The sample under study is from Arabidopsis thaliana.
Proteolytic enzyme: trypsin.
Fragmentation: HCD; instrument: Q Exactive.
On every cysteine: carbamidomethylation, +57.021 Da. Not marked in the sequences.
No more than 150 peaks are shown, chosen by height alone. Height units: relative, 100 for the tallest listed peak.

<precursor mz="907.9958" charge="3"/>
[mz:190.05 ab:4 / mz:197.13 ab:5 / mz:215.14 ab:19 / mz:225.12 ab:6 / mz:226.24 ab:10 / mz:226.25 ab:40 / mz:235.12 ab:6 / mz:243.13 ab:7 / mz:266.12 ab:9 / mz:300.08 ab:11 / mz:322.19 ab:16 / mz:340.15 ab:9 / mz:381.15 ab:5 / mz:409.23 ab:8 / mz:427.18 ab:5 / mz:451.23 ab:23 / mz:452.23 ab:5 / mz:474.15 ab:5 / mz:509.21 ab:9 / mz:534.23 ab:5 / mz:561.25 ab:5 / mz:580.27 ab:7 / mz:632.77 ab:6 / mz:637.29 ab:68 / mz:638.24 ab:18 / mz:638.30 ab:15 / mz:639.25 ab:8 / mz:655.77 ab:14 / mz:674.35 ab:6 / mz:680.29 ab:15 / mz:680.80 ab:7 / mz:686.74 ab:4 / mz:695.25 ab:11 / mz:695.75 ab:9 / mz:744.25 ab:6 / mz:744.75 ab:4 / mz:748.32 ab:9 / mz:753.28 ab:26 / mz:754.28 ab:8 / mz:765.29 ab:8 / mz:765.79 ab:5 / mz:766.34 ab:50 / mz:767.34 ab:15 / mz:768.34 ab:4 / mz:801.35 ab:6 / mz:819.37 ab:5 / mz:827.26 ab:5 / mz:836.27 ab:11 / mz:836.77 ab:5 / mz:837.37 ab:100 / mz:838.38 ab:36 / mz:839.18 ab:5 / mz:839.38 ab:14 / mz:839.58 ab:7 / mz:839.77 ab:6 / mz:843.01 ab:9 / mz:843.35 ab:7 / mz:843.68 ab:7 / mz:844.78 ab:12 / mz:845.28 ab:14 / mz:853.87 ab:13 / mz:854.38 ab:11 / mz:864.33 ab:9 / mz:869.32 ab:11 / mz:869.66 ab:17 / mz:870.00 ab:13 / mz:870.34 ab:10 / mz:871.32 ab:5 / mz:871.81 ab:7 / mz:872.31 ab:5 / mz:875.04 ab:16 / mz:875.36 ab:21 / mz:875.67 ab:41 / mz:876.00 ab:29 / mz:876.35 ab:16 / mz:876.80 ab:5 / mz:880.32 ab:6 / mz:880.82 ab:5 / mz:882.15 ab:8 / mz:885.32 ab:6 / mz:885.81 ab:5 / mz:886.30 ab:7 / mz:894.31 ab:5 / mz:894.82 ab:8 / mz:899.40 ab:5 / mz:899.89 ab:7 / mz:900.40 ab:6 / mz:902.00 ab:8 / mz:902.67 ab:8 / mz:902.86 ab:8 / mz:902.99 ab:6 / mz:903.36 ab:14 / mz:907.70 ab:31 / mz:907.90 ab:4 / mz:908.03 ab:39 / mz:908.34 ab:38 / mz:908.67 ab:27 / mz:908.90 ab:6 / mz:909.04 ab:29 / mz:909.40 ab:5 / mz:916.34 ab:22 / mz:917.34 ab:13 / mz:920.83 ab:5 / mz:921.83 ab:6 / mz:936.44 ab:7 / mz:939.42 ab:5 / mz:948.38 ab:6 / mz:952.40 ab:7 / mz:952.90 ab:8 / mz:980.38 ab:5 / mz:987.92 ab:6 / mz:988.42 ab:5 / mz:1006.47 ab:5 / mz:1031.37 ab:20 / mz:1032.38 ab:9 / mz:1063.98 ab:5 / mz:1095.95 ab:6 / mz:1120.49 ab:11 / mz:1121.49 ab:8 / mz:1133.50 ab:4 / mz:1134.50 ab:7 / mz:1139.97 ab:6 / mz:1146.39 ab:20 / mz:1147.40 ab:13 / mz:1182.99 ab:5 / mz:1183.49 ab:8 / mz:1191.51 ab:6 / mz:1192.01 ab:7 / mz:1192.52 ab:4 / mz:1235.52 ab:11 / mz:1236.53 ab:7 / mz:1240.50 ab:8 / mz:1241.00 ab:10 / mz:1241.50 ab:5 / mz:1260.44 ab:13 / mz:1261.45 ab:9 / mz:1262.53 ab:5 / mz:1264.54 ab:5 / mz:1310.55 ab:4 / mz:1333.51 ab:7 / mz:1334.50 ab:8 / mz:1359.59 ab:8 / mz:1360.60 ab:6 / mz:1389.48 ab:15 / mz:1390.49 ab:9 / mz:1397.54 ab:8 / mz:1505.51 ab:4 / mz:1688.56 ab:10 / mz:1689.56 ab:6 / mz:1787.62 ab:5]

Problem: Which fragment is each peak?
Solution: 322.19 (y2), 451.23 (y3), 580.27 (y4), 637.29 (y5), 766.34 (y6), 837.37 (y7), 936.44 (y8), 266.12 (b2), 381.15 (b3), 509.21 (b5), 753.28 (b7), 916.34 (b8), 1031.37 (b9), 1146.39 (b10), 1260.44 (b11), 1389.48 (b12), 695.25 (b12²⁺), 748.32 (y6-H2O), 819.37 (y7-H2O), 1120.49 (y10-H3PO4), 1235.52 (y11-H3PO4), 894.82 (y15-H2O²⁺), 744.25 (b13-NH3²⁺), 1688.56 (b15-H3PO4), 844.78 (b15-H3PO4²⁺), 1787.62 (b16-H3PO4), 894.31 (b16-H3PO4²⁺), 902.00 (prec-H2O³⁺), 474.15 (int. DDNE), 452.23 (y3 isotope), 638.30 (y5 isotope), 695.75 (b12²⁺ isotope), 744.75 (b13-NH3²⁺ isotope), 754.28 (b7 isotope), 767.34 (y6 isotope), 768.34 (y6 2nd isotope), 838.38 (y7 isotope), 839.38 (y7 2nd isotope), 845.28 (b15-H3PO4²⁺ isotope), 917.34 (b8 isotope), 1032.38 (b9 isotope), 1121.49 (y10-H3PO4 isotope), 1147.40 (b10 isotope), 1236.53 (y11-H3PO4 isotope), 1261.45 (b11 isotope), 1390.49 (b12 isotope), 1689.56 (b15-H3PO4 isotope)

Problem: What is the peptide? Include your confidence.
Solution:
1) HQDGAEDYDDNEDDS(+79.97)VAEGEEFR - very strong, 99%

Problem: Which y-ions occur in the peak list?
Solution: y2, y3, y4, y5, y6, y7 and y8.

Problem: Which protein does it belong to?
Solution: Diacylglycerol kinase 5 (DGK5, Q9C5E5), residues 449 to 471; the same sequence is also encoded elsewhere (other genes: 3).

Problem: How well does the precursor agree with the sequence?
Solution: Calc. m/z 907.9947, error +1.2 ppm.

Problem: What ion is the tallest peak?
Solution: Ion y7 is the peak at m/z 837.37: the last 7 residues (AEGEEFR), charge 1+.